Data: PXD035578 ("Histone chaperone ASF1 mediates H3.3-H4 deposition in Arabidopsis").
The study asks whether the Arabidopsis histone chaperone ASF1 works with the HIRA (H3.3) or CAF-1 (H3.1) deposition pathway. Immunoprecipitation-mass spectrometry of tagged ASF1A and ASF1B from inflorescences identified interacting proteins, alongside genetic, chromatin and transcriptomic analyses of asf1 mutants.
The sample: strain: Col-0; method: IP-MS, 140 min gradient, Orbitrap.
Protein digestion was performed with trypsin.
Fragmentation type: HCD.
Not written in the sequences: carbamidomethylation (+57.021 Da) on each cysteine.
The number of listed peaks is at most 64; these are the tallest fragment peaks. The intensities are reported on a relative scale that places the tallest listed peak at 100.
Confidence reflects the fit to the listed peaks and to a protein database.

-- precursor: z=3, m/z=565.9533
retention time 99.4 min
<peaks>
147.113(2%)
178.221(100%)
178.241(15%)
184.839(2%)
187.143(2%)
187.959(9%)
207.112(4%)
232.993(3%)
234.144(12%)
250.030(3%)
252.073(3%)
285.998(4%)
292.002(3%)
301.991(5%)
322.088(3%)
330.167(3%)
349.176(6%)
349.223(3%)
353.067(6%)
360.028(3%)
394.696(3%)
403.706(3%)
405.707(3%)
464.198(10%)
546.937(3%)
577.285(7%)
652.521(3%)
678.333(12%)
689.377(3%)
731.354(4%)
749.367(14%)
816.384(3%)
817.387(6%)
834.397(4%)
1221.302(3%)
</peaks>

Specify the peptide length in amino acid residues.
Number of residues: 15.

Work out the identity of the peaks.
147.113: y1; 234.144: y2; 464.198: y4; 577.285: y5; 678.333: y6; 749.367: y7; 834.397: b7; 731.354: y7-H2O; 816.384: b7-H2O; 330.167: TID internal

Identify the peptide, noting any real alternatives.
QDKLDSFLATIDDSK
Estimated probability: 99%

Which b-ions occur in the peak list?
b7.

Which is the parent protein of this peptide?
Ribosome biogenesis protein BOP1 homolog (BOP1, F4IH25), residues 178 to 192 (shared; other genes: 4).